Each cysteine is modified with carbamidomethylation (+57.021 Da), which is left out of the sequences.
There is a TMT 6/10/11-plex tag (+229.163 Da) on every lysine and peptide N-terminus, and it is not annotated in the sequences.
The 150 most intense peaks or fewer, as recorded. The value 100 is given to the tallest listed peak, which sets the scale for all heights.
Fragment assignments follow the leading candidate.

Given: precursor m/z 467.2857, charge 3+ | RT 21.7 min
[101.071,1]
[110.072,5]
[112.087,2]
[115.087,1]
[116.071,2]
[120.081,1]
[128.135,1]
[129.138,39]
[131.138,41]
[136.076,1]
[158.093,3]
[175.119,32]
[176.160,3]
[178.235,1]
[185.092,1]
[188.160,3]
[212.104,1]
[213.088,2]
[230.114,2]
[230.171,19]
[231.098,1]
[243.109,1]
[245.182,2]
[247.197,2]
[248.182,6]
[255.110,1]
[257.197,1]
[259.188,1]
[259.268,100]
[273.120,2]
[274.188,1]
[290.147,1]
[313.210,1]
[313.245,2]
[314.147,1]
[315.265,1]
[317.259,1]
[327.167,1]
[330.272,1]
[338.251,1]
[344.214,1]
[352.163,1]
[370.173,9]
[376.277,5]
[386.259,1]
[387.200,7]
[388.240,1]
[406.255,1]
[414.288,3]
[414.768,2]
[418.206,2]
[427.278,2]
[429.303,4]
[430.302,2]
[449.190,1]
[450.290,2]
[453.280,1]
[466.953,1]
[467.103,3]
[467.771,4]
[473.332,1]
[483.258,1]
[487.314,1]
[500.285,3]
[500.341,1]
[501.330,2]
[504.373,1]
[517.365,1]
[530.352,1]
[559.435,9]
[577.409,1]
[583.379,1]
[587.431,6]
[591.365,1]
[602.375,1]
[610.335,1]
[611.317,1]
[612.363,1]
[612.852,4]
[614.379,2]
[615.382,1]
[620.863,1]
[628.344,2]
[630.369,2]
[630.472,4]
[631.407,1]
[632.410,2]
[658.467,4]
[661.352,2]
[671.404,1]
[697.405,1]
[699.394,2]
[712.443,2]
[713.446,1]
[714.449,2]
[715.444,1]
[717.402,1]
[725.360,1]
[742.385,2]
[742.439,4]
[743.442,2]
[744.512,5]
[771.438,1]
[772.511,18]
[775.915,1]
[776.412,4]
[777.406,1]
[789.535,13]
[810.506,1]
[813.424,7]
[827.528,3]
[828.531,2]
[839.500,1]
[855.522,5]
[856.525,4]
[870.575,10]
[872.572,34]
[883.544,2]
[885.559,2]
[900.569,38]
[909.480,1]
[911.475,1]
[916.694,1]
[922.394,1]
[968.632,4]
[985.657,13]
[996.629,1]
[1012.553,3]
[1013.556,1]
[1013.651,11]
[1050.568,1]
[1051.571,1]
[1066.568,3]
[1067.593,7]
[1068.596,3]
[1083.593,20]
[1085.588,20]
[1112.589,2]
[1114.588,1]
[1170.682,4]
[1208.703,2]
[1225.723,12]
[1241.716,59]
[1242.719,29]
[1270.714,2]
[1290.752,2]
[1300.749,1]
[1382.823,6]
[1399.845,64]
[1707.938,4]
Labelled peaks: y1 +R at 175.12 | y2 +D at 290.15 | y3 +P at 387.20 | y4 +L at 500.29 | y5 +Q at 628.34 | y6 +N at 742.39 | y7 +A at 813.42 | b1 +K at 587.43 | b2 +A at 658.47 | b3 +N at 772.51 | b4 +Q at 900.57 | b5 +L at 1013.65 | y1-17 at 158.09 | y2-17 at 273.12 | y3-17 at 370.17 | y4-17 at 483.26 | y5-18 at 610.34 | y5-17 at 611.32 | y6-17 at 725.36 | b4-17 at 883.54 | b5-17 at 996.63 | b7-17 at 1208.70 | a1 at 559.44 | a2 at 630.47 | a3 at 744.51 | a4 at 872.57 | a5 at 985.66 | p at 1399.85 | internal-ANQ at 314.15 | Q immonium at 101.07 | R-17 immonium at 112.09 | whole tag at 230.17 | reporter at 128.14 | reporter at 129.14 | reporter at 131.14
Suggested sequence: KANQLPDR (high)
Modified residues: only the fixed ones; Molecular formula: C55[13C]8H108N16[15N]2O17; Precursor error: +0.3 ppm; Matched intensity: 46%; Backbone bonds with an ion: 7 of 7; From protein: Oligopeptidase PepF (pepF, O31605); Residues: 67-74; Taxon: Bacillus subtilis; Order not fixed by the main ion series: none

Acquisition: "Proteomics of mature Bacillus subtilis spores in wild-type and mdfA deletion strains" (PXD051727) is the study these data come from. The sample was taken from Bacillus subtilis PY79. The study asks how metabolic differentiation during sporulation, which depends on the mdfA (yjbA) gene, affects the proteome of mature Bacillus subtilis spores. Wild-type and mdfA deletion spores were labelled with two TMT10plex tags (129C and 130N), combined, and split into eight high-pH reversed-phase fractions. Conditions of this sample: strain: PY79; material: mature spores; extract: high pH reversed-phase peptide fraction; fraction: 4. The proteins had been digested by trypsin. The spectra were recorded on Orbitrap Fusion.